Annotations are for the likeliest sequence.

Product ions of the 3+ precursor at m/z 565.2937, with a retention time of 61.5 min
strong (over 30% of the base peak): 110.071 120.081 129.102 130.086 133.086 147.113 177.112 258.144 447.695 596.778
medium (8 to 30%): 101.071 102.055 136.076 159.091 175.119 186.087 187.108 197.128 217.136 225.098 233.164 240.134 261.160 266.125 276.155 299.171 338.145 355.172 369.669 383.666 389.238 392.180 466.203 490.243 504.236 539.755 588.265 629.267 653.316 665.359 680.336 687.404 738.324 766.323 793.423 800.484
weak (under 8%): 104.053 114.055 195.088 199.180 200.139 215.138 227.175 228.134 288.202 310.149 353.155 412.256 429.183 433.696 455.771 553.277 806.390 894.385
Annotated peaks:
  147.113 y1
  276.155 y2
  389.238 y3
  687.404 y6
  800.484 y7
  114.055 b1
  338.145 b3
  466.203 b4
  629.267 b5
  766.323 b6
  383.666 b6++
  894.385 b7
  447.695 b7++
  504.236 b8++
  539.755 b9++
  596.778 b10++
  653.316 b11++
  129.102 y1-H2O
  130.086 y1-NH3
  258.144 y2-H2O
  455.771 y8-H2O++
  588.265 b10-NH3++
  310.149 a3
  186.087 AN internal
  199.180 LL-CO internal
  200.139 NL-CO internal
  225.098 SH internal
  227.175 LL internal
  228.134 NL internal
  266.125 HQ internal
  299.171 IAN internal
  353.155 SHQ internal
  412.256 IANL internal
  101.071 immonium Q
  102.055 immonium E
  110.071 immonium H
  136.076 immonium Y
Best hit: (+42.01)-ASHQYHQIANLLEK - near certain, 99%
Modifications: acetylation on the N-terminus; Intensity explained: 64%; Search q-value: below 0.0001; Protein: Cullin-associated NEDD8-dissociated protein 1 (Cand1, Q9VKY2); Protein's organism: Drosophila melanogaster; Order not fixed by the main ion series: S2-H3

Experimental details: The specimen is from Drosophila melanogaster. Proteolysis: trypsin. Acquisition details: instrument Q Exactive, fragmentation HCD.